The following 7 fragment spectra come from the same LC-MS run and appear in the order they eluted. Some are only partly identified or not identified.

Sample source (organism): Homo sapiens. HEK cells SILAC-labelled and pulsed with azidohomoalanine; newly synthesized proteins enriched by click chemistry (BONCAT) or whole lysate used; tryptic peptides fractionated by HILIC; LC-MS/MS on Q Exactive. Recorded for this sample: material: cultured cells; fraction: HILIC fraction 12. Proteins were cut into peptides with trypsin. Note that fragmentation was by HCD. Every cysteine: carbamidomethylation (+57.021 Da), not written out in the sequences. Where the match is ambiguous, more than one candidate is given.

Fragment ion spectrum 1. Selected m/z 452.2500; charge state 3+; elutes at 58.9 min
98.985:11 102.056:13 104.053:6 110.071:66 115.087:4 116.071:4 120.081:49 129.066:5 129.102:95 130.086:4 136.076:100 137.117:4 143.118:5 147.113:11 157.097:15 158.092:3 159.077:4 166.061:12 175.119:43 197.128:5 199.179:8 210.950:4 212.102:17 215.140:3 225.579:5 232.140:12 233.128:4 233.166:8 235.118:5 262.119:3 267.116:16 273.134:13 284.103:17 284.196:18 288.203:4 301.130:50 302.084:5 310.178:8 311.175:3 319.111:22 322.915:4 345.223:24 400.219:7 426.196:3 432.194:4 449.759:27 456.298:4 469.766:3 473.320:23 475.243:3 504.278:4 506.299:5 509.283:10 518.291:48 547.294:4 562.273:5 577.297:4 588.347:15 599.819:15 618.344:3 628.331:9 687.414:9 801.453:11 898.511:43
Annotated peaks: 175.12 [y(1)], 232.14 [y(2)], 345.22 [y(3)], 473.32 [y(4)], 588.35 [y(5)], 687.41 [y(6)], 801.45 [y(7)], 898.51 [y(8)], 449.76 [y(8)^2+], 518.29 [y(9)^2+], 599.82 [y(10)^2+], 157.10 [b(1)], 158.09 [y(1)-NH3], 509.28 [y(9)-H2O^2+], 129.10 [a(1)], 212.10 [int. PN], 235.12 [int. HP], 273.13 [int. YH-CO], 301.13 [int. YH], 426.20 [int. PNVD], 110.07 [Imm-H], 136.08 [Imm-Y]
Candidate sequences:
  [Carbamyl]-IYHPNVDKLGR [0.90]
Monoisotopic mass: 1353.7153 Da; Error: +9.5 ppm; Explained intensity: 67%; Protein's organism: Homo sapiens; Precursor neutral mass: 1353.728 Da; Stretches of unproven order: none

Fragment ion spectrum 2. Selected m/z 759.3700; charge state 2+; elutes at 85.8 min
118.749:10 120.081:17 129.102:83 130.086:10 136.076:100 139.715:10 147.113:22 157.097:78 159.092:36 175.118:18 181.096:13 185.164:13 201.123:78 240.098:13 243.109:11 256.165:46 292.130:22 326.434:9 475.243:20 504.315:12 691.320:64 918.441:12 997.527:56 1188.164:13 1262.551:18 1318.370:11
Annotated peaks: 175.12 [y(1)], 475.24 [y(3)], 691.32 [y(5)], 918.44 [y(7)], 157.10 [b(1)], 256.17 [b(2)], 129.10 [a(1)], 201.12 [int. VT], 243.11 [int. QN], 159.09 [Imm-W]
Candidate sequences:
  [Carbamyl]-LVTDQNISENWR [0.99]
Monoisotopic mass: 1516.7270 Da; Error: -1.0 ppm; Explained intensity: 56%; Protein's organism: Homo sapiens; Precursor neutral mass: 1516.725 Da; Stretches of unproven order: T3-Q5, N6-I7, S8-E9, N10-W11

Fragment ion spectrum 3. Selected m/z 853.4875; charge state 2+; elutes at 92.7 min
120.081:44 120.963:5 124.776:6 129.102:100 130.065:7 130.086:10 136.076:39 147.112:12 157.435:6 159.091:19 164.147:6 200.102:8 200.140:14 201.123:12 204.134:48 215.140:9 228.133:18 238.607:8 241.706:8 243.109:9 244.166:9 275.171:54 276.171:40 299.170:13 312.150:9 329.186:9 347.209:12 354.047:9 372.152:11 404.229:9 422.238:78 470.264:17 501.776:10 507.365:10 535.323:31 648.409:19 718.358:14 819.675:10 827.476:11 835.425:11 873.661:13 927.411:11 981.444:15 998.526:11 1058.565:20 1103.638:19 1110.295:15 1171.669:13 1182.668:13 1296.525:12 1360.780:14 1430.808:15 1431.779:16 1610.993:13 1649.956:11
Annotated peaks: 147.11 [y(1)], 204.13 [y(2)], 275.17 [y(3)], 422.24 [y(4)], 535.32 [y(5)], 648.41 [y(6)], 1103.64 [y(10)], 1430.81 [y(13)], 276.17 [b(2)], 347.21 [b(3)], 718.36 [b(6)], 1058.57 [b(9)], 1431.78 [b(12)], 129.10 [y(1)-H2O], 130.09 [y(1)-NH3], 404.23 [y(4)-H2O], 200.10 [int. AQ], 200.14 [int. KA], 372.15 [int. QQD], 120.08 [Imm-F]
Candidate sequences:
  FKAQQDQLVLIFAGK [0.99]
Monoisotopic mass: 1704.9563 Da; Error: +2.4 ppm; Explained intensity: 58%; Protein's organism: Homo sapiens; Precursor neutral mass: 1704.960 Da; Stretches of unproven order: F1-K2, Q7-V9

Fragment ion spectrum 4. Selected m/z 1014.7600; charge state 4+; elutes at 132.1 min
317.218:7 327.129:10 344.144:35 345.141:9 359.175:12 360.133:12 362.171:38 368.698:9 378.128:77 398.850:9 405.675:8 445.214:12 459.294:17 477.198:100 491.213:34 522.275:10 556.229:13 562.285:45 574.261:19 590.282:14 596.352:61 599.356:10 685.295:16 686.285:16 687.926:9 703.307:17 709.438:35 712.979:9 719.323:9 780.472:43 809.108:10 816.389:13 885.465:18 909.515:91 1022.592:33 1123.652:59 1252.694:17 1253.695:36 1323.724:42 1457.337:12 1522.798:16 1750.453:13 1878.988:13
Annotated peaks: 317.22 [y(3)], 459.29 [y(5)], 596.35 [y(6)], 709.44 [y(7)], 780.47 [y(8)], 909.52 [y(9)], 1022.59 [y(10)], 1123.65 [y(11)], 1252.69 [y(12)], 1323.72 [y(13)], 1878.99 [y(18)], 362.17 [b(3)], 477.20 [b(4)], 590.28 [b(5)], 719.32 [b(6)], 562.29 [a(5)], 344.14 [int. DDI], 359.18 [int. MNL], 378.13 [int. FDD], 491.21 [int. FDDI]
Candidate sequences:
  VFDDIETN[Deamidated]MNLIGATAVEDKLQDQAAETIEALHAAGLK [0.35]
  VFDDIETNMN[Deamidated]LIGATAVEDKLQDQAAETIEALHAAGLK [0.30]
  VFDDIETNMNLIGATAVEDKLQDQAAETIEALHAAGLK isolated at M+1 [0.10]
  VFDDIETNMNLIGATAVEDKLQ[Deamidated]DQAAETIEALHAAGLK [0.10]
  other [0.15]
Protein's organism: Homo sapiens; Precursor neutral mass: 4055.011 Da

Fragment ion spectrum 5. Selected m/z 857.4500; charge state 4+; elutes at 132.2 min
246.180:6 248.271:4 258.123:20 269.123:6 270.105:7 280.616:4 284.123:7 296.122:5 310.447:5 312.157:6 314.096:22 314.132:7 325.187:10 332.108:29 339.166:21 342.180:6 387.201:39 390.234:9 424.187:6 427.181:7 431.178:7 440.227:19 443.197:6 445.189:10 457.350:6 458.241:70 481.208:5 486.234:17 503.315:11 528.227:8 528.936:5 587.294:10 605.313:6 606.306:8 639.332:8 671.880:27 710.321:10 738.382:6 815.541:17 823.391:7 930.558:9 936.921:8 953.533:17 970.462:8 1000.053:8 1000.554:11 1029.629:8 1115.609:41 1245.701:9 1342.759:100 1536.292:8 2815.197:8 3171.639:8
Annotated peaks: 246.18 [y(2)], 390.23 [y(4)], 503.32 [y(5)], 815.54 [y(8)], 930.56 [y(9)], 1029.63 [y(10)], 1245.70 [y(12)], 1342.76 [y(13)], 671.88 [y(13)^2+], 1000.05 [y(19)^2+], 387.20 [b(3)], 458.24 [b(4)], 605.31 [b(5)], 440.23 [b(4)-H2O], 587.29 [b(5)-H2O], 258.12 [int. WA], 269.12 [int. GPN], 284.12 [int. PDA], 296.12 [int. PSE-H2O], 314.10 [int. DDT-H2O], 314.13 [int. PSE], 325.19 [int. PNI], 332.11 [int. DDT], 431.18 [int. VDDT], 445.19 [int. DDTL], 528.23 [int. PSEVD], 1000.55 [y(19)^2+ isotope]
Candidate sequences:
  SIWAFGPDATGPNILVDDTLPSEVDKALLGSVK isolated at M+1 [0.45]
  SIWAFGPDATGPN[Deamidated]ILVDDTLPSEVDKALLGSVK [0.45]
A deamidated peptide is hard to tell from a heavier isotope of the unmodified one.
Protein's organism: Homo sapiens; Precursor neutral mass: 3425.771 Da (M+1 peak)

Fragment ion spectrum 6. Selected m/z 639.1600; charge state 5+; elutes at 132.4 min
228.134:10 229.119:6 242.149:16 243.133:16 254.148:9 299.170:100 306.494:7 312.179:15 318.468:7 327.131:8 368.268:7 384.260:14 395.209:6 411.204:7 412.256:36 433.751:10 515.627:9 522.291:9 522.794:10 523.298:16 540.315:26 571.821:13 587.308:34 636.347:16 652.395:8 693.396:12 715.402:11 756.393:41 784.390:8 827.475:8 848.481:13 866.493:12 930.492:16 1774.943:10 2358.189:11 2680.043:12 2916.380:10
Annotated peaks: 312.18 [y(2)], 587.31 [y(4)], 715.40 [y(5)], 930.49 [y(7)], 522.29 [y(8)^2+], 571.82 [y(9)^2+], 636.35 [y(10)^2+], 299.17 [b(3)], 412.26 [b(4)], 540.32 [b(5)], 756.39 [b(7)], 866.49 [y(7)-CH4SO], 384.26 [a(4)], 228.13 [int. NL], 229.12 [int. DL], 242.15 [int. LQ], 243.13 [int. LE], 522.79 [y(8)^2+ isotope]
Candidate sequences:
  IANLQTDLSDGLRLIALLEVLSQKKM[Oxidation]HR [0.90]
Monoisotopic mass: 3190.7860 Da; Error: -7.0 ppm; Explained intensity: 69%; Protein's organism: Homo sapiens; Precursor neutral mass: 3190.764 Da; Stretches of unproven order: I1-N3, T6-D7, L8-L18, S22-Q23, K25-M26, H27-R28

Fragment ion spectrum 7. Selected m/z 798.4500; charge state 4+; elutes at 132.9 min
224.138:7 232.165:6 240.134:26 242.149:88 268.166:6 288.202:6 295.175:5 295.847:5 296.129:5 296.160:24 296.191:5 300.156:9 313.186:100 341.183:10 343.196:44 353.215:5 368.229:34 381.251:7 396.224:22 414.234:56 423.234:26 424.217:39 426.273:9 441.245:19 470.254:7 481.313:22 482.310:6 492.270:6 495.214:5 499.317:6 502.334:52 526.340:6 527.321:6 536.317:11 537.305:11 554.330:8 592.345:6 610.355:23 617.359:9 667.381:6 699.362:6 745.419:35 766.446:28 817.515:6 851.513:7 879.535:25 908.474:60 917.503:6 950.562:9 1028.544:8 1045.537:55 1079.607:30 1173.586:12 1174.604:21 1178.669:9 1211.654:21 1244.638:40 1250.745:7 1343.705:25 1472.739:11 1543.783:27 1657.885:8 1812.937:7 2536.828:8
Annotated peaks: 288.20 [y(2)], 502.33 [y(4)], 617.36 [y(5)], 745.42 [y(6)], 908.47 [y(7)], 1045.54 [y(8)], 1173.59 [y(9)], 1244.64 [y(10)], 1343.71 [y(11)], 1472.74 [y(12)], 1543.78 [y(13)], 1812.94 [y(16)], 1211.65 [y(22)^2+], 343.20 [b(3)], 414.23 [b(4)], 527.32 [b(5)], 396.22 [b(4)-H2O], 240.13 [int. PAA], 300.16 [int. LEG], 313.19 [int. LQA], 353.22 [int. IPAA], 368.23 [int. PAAK], 441.25 [int. QALQ], 481.31 [int. PAAKL], 610.36 [int. PAAKLE]
Candidate sequences:
  TLQALQIPAAKLEGVLAEVAQHYQDTLIR isolated at M+1 [0.90]
Monoisotopic mass: 3188.7557 Da; Explained intensity: 59%; Protein's organism: Homo sapiens; Precursor neutral mass: 3189.771 Da (M+1 peak); Stretches of unproven order: T1-Q3, Q6-I7, P8-E13, G14-L16, T26-L27, I28-R29